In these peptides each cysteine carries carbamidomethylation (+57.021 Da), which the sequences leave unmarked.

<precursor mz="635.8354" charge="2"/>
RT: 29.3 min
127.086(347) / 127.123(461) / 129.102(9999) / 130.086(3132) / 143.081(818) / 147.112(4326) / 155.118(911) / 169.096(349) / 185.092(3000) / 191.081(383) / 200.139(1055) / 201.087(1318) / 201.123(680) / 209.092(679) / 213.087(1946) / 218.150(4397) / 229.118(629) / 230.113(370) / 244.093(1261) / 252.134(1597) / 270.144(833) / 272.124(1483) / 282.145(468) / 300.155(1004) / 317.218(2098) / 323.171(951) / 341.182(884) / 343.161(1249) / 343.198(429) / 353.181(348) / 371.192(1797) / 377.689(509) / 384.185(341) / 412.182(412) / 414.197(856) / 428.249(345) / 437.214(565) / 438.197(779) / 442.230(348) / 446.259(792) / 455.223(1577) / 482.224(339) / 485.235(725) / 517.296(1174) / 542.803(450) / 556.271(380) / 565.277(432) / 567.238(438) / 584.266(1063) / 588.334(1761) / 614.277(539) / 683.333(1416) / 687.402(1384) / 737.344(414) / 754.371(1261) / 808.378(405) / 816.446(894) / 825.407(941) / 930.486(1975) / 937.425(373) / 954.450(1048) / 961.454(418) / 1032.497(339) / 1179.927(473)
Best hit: [Delta:H(2)C(2)]-ADKNEVAAEVAK
Est. probability: 90%
Precursor error: -0.2 ppm
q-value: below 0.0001
Taxon: Homo sapiens
Order not fixed by the main ion series: A1-D2
Peak labels:
127.086(347) unknown / 127.123(461) unknown / 129.102(9999) y1-18 / 130.086(3132) y1-17 / 143.081(818) int. AA / 147.112(4326) y1 / 155.118(911) unknown / 169.096(349) unknown / 185.092(3000) a2 / 191.081(383) unknown / 200.139(1055) y2-18 / 201.087(1318) int. AE / 201.123(680) y2-17 / 209.092(679) unknown / 213.087(1946) b2 / 218.150(4397) y2 / 229.118(629) int. EV / 230.113(370) unknown / 244.093(1261) int. NE / 252.134(1597) unknown / 270.144(833) unknown / 272.124(1483) int. AAE / 282.145(468) int. EVA-18 / 300.155(1004) int. EVA / 317.218(2098) y3 / 323.171(951) b3-18 / 341.182(884) b3 / 343.161(1249) int. NEV / 343.198(429) unknown / 353.181(348) unknown / 371.192(1797) int. EVAA / 377.689(509) b7^2 / 384.185(341) unknown / 412.182(412) unknown / 414.197(856) int. NEVA / 428.249(345) y4-18 / 437.214(565) b4-18 / 438.197(779) b4-17 / 442.230(348) unknown / 446.259(792) y4 / 455.223(1577) b4 / 482.224(339) unknown / 485.235(725) unknown / 517.296(1174) y5 / 542.803(450) unknown / 556.271(380) a5 / 565.277(432) unknown / 567.238(438) b5-17 / 584.266(1063) b5 / 588.334(1761) y6 / 614.277(539) unknown / 683.333(1416) b6 / 687.402(1384) y7 / 737.344(414) b7-17 / 754.371(1261) b7 / 808.378(405) b8-17 / 816.446(894) y8 / 825.407(941) b8 / 930.486(1975) y9 / 937.425(373) b9-17 / 954.450(1048) b9 / 961.454(418) unknown / 1032.497(339) unknown / 1179.927(473) unknown

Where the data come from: The sample derives from Homo sapiens. OCI-AML5 cells treated with DMSO or 8 µM S656 for 5 h, lysed in Triton X-100 buffer, trypsin digested; Q Exactive HF with FAIMS stepping six compensation voltages, m/z 540-661 window; PEAKS X Pro and DEP analysis. Sample conditions: strain: OCI-AML5; material: cells. Digestion protease: trypsin. How were the spectra acquired? On Q Exactive HF, using HCD.